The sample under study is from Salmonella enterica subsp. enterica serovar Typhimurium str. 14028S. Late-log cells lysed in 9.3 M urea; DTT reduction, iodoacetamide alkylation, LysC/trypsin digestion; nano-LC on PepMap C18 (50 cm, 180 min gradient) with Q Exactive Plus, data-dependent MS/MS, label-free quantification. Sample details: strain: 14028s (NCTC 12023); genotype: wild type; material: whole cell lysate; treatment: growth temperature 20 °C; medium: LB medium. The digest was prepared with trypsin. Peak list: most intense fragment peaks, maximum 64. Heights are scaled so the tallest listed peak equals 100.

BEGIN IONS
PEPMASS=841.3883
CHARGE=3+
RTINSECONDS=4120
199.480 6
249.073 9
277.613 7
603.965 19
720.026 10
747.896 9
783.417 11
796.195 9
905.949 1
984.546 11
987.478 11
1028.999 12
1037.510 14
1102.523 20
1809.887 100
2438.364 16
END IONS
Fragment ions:
249.073	y(2)
747.896	b(14) 2+
783.417	b(15) 2+
984.546	b(9)
1028.999	b(19)-NH3 2+
1037.510	b(19) 2+
1809.887	b(17)
Possible sequences:
* RFHTLSGGKPQVEGAEDYTEADD (0.90)
Precursor mass error: +2.9 ppm; Share of listed intensity explained: 63%; Observed mass: 2521.143 Da; Order taken from the database: R1-K9, P10-G14, E16-D17, Y18-T19, E20-A21